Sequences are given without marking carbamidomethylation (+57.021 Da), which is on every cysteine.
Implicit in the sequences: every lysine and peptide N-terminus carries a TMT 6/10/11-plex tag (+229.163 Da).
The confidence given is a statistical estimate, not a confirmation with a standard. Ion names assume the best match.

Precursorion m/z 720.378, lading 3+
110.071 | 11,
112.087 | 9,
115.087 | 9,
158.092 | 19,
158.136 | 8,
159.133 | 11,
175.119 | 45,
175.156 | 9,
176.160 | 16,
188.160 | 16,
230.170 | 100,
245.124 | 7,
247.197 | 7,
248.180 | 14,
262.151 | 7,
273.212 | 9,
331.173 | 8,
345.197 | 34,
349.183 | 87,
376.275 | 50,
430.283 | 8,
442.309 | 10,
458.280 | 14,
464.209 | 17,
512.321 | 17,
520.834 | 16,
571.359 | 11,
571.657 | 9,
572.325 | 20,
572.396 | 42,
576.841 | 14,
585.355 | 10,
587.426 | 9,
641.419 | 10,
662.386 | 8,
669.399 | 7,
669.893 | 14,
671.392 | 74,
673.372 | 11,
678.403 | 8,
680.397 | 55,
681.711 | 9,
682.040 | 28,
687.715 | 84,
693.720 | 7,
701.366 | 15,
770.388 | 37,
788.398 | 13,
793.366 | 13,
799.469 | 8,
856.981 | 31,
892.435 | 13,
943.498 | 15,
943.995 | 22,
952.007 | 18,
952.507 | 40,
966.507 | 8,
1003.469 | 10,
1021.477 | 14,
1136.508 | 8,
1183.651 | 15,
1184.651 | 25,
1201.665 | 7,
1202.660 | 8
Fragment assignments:
- 112.087: immonium R-NH3
- 158.092: y1-NH3
- 175.119: y1
- 230.170: intact tag
- 245.124: y2-NH3
- 262.151: y2
- 331.173: y3-H2O
- 349.183: y3
- 464.209: y4
- 520.834: b5-H3PO4(2+)
- 585.355: b6-H3PO4(2+)
- 587.426: b1
- 678.403: b8-H3PO4(2+)
- 687.715: p-H3PO4(3+)
- 793.366: y7
- 799.469: b10-H3PO4(2+)
- 856.981: b11-H3PO4(2+)
- 892.435: y8
- 1003.469: y9-H2O
- 1021.477: y9
- 1136.508: y10
ID: KIS[+79.9663]RDEVSLEDSSR [firm, 99%]
PTMs: phosphorylation on S3 | Share of listed intensity explained: 40% | Backbone bonds with an ion: 9 of 13 | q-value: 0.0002

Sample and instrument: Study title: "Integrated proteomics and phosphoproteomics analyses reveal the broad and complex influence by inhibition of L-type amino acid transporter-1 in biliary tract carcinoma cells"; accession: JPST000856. Source species: Homo sapiens. Recorded for this sample: strain: KKU-213; material: biliary tract cancer cells; extract: IMAC phosphopeptide enrichment. Digestion: trypsin. The mass spectrometer used for acquisition was Q Exactive.